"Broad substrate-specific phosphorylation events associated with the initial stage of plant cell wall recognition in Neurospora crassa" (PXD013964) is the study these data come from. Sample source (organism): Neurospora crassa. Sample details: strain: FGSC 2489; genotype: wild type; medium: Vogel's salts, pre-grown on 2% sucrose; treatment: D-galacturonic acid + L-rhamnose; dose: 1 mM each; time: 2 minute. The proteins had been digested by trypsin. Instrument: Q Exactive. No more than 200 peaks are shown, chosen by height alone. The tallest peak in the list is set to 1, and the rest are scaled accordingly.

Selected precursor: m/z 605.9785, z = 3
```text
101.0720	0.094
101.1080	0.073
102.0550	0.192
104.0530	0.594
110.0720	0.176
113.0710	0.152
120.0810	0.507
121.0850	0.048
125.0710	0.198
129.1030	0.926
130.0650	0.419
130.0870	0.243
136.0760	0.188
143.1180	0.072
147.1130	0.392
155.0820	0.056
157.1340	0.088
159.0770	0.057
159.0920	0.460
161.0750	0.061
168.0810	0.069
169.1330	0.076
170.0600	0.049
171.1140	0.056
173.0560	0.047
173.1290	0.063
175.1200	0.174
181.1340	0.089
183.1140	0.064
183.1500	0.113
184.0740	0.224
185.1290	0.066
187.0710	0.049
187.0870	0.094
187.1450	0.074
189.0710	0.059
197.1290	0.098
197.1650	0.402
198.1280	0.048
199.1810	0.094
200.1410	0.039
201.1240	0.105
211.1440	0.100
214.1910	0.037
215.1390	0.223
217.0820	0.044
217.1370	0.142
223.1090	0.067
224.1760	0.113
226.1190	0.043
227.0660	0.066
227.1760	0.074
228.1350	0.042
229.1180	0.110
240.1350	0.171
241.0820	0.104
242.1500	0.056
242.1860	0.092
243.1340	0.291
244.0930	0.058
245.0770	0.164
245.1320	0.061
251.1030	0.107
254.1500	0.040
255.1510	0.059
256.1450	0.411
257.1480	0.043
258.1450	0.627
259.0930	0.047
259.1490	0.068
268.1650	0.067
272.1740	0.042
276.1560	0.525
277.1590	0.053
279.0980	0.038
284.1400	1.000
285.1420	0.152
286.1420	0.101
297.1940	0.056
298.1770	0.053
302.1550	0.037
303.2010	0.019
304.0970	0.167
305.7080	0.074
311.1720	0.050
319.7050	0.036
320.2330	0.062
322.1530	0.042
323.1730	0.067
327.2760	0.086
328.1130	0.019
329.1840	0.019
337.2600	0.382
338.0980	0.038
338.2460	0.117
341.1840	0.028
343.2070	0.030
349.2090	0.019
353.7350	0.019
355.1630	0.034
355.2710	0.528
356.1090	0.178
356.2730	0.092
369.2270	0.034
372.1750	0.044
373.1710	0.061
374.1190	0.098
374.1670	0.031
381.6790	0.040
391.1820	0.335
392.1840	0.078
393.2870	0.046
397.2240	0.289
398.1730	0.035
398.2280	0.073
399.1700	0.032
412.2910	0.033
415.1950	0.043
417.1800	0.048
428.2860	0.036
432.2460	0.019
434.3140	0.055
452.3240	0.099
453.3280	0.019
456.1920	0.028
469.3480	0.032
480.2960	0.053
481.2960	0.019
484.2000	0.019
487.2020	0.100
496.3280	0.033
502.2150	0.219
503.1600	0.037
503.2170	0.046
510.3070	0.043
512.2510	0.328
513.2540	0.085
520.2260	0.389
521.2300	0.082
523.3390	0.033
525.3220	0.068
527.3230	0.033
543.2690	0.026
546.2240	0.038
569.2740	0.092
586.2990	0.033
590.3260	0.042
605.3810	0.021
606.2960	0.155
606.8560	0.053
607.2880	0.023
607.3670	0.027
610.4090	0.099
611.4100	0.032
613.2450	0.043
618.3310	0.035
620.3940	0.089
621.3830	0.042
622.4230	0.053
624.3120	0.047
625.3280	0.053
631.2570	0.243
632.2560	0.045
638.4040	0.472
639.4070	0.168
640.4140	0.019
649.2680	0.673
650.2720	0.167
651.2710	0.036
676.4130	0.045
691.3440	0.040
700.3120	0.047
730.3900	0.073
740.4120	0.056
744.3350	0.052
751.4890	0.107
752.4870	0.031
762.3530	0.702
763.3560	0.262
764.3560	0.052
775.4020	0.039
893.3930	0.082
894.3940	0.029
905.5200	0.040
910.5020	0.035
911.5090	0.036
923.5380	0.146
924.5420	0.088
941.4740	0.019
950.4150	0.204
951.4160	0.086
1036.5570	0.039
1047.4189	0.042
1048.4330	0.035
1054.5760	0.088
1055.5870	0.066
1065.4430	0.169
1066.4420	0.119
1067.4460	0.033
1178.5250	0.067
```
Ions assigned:
147.1130,y1 +K
276.1560,y2 +E
391.1820,y3 +D
520.2260,y4 +E
649.2680,y5 +E
762.3530,y6 +L
381.6790,y6²⁺
893.3930,y7 +M
950.4150,y8 +G
1065.4430,y9 +D
1178.5250,y10 +L
242.1860,b2 +KL
355.2710,b3 +L
452.3240,b4 +P
638.4040,b5 +W
319.7050,b5²⁺
751.4890,b6 +L
923.5380,b8 +DG
1054.5760,b9 +M
129.1030,y1-H2O
130.0870,y1-NH3
258.1450,y2-H2O
373.1710,y3-H2O
187.0870,y3-H2O²⁺
502.2150,y4-H2O
631.2570,y5-H2O
744.3350,y6-H2O
224.1760,b2-H2O
337.2600,b3-H2O
338.2460,b3-NH3
169.1330,b3-H2O²⁺
434.3140,b4-H2O
620.3940,b5-H2O
621.3830,b5-NH3
905.5200,b8-H2O
1036.5570,b9-H2O
101.1080,a1
214.1910,a2
327.2760,a3
610.4090,a5
161.0750,int GM-CO
173.0560,int DG
183.1500,int LP-CO
189.0710,int GM
199.1810,int LL-CO
201.1240,int LD-CO
211.1440,int LP
215.1390,int LE-CO
217.0820,int ED-CO
217.1370,int ML-CO
227.0660,int ED-H2O
227.1760,int LL
229.1180,int LD
241.0820,int EE-H2O
243.1340,int LE
245.0770,int ED
245.1320,int ML
256.1450,int PW-CO
259.0930,int EE
284.1400,int PW
286.1420,int LDG
302.1550,int GML
304.0970,int DGM
356.1090,int EED-H2O
372.1750,int LEE
374.1190,int EED
397.2240,int LPW
415.1950,int WLD
417.1800,int LDGM
487.2020,int LEED
503.1600,int EEDE
503.2170,int MLEE
510.3070,int LLPW
512.2510,int PWLD
569.2740,int PWLDG
700.3120,int PWLDGM
102.0550,E immonium
104.0530,M immonium
159.0920,W immonium
257.1480,int PW-CO iso1
259.1490,y2-H2O iso1
277.1590,y2 iso1
285.1420,int PW iso1
356.2730,b3 iso1
392.1840,y3 iso1
398.2280,int LPW iso1
453.3280,b4 iso1
513.2540,int PWLD iso1
521.2300,y4 iso1
611.4100,a5 iso1
632.2560,y5-H2O iso1
639.4070,b5 iso1
640.4140,b5 iso2
650.2720,y5 iso1
651.2710,y5 iso2
752.4870,b6 iso1
763.3560,y6 iso1
764.3560,y6 iso2
894.3940,y7 iso1
924.5420,b8 iso1
951.4160,y8 iso1
1055.5870,b9 iso1
1066.4420,y9 iso1
1067.4460,y9 iso2
Call: KLLPWLDGMLEEDEK (0.99)
Modifications: none
Calculated monoisotopic mass: 1814.9124 Da
Error: +0.7 ppm
Explained intensity: 72%
Bonds covered: 13 of 14
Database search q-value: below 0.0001
Taxon: Neurospora crassa
Neutral mass: 1814.914 Da